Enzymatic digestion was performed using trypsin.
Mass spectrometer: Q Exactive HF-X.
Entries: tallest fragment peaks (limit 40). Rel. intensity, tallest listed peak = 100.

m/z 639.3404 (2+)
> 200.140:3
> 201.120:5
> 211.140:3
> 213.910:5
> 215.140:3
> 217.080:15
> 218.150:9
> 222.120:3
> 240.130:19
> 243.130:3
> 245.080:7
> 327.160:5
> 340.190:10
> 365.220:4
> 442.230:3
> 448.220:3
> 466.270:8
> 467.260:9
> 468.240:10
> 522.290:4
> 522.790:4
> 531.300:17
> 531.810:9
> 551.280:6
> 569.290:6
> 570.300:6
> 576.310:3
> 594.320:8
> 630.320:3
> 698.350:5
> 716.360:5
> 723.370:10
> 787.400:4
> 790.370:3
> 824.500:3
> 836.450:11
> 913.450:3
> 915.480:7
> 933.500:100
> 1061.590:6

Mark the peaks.
y2 (218.150); y3 (365.220); y4 (466.270); y5 (594.320); y6 (723.370); y7 (836.450); y8 (933.500); y8++ (467.260); y9 (1061.590); y9++ (531.300); b2 (217.080); b4 (442.230); b8 (913.450); y2-H2O (200.140); y2-NH3 (201.120); y5-H2O (576.310); y8-H2O (915.480); y9-H2O++ (522.290); y9-NH3++ (522.790); b3-H2O (327.160); int. QTFA (448.220); int. PLEQT (569.290); int. PLEQTF (716.360)

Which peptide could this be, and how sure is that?
SEKPLEQTFAK [very high, 99%]